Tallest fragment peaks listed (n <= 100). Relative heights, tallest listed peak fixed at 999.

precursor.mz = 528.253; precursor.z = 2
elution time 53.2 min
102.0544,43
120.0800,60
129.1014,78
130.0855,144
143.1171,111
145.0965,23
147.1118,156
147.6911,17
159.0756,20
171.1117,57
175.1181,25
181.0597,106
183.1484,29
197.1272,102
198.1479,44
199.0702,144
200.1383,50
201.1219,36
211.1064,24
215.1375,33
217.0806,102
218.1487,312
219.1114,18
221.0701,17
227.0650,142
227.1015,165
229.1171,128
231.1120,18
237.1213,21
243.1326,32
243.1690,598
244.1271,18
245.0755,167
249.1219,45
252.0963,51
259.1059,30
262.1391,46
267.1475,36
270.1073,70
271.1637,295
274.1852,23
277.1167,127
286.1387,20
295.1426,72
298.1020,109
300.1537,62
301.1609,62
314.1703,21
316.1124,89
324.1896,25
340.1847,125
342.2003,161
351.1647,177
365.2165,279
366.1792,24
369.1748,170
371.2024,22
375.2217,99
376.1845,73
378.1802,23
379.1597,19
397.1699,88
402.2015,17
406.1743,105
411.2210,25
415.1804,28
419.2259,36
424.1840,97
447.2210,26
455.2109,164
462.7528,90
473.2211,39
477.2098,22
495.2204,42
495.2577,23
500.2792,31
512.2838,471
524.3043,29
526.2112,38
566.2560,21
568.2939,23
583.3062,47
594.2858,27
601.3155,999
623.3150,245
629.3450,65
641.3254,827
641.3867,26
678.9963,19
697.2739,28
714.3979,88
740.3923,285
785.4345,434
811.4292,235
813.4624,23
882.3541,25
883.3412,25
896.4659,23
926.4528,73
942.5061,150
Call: EDAVEFFAK [99%]
PTMs: none; Theoretical neutral mass: 1054.4971 Da; Matched intensity: 43%; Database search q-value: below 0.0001; Observed mass: 1054.491 Da; Order not shown by the fragments: none
Marked peaks: a1 (102.0544) | immonium F (120.0800) | y1-H2O (129.1014) | y1-NH3 (130.0855) | y1 (147.1118) | y2-H2O (200.1383) | y2-NH3 (201.1219) | a2 (217.0806) | y2 (218.1487) | b2-H2O (227.0650) | b2 (245.0755) | int. DAV (286.1387) | b3-H2O (298.1020) | int. AVE (300.1537) | b3 (316.1124) | y3 (365.2165) | int. FFA (366.1792) | int. VEF (376.1845) | b4-H2O (397.1699) | int. EFF-H2O (406.1743) | b4 (415.1804) | int. EFF (424.1840) | int. AVEF (447.2210) | int. EFFA (495.2204) | y4-NH3 (495.2577) | y4 (512.2838) | b5-H2O (526.2112) | y5-H2O (623.3150) | y5 (641.3254) | y6 (740.3923) | y7 (811.4292) | y8 (926.4528)

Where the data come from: Cleaved with trypsin. Peptides were fragmented with HCD and the spectra were recorded on Orbitrap Fusion Lumos.